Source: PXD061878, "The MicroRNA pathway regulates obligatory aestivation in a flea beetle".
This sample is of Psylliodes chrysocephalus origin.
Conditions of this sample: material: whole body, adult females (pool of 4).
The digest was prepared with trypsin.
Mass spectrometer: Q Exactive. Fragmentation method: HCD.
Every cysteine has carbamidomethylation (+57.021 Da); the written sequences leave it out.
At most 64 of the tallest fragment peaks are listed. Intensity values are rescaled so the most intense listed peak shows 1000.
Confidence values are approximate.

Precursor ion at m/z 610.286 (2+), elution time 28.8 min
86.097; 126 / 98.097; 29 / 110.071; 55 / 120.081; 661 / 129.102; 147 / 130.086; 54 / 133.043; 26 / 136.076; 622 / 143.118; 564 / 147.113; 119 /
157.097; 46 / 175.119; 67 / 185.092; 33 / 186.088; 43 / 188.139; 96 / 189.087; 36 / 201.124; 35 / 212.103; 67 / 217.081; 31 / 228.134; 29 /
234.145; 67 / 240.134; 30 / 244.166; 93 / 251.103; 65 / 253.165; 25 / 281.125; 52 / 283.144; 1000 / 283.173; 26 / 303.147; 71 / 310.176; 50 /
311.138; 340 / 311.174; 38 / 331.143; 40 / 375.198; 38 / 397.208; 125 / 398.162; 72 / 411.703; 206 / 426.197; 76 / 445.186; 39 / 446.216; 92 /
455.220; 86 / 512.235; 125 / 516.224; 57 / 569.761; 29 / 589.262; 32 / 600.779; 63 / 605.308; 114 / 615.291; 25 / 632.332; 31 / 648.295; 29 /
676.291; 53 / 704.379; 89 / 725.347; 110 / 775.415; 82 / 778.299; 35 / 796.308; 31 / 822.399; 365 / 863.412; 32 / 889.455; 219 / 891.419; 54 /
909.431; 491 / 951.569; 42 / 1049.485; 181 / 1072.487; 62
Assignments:
* 147.113 = y1 +K
* 234.145 = y2 +S
* 397.208 = y3 +Y
* 512.235 = y4 +D
* 725.347 = y6 +NV
* 822.399 = y7 +P
* 411.703 = y7(2+)
* 909.431 = y8 +S
* 455.220 = y8(2+)
* 1072.487 = y9 +Y
* 311.138 = b2 +FY
* 129.102 = y1-18
* 130.086 = y1-17
* 891.419 = y8-18
* 446.216 = y8-18(2+)
* 283.144 = a2
* 157.097 = int. SP-28
* 185.092 = int. SP
* 212.103 = int. PN
* 251.103 = int. YS
* 311.174 = int. PNV
* 426.197 = int. PNVD
* 589.262 = int. PNVDY
* 676.291 = int. PNVDYS
* 120.081 = imm(F)
* 136.076 = imm(Y)
Best match: FYSPNVDYSK
Est. probability: 99%
Modifications: none | Chemical formula: C57H78N12O18 | Calculated monoisotopic mass: 1218.5557 Da | Backbone bonds with an ion: 8 of 9 | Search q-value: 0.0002 | Taxon: Psylliodes chrysocephalus | Precursor neutral mass: 1218.557 Da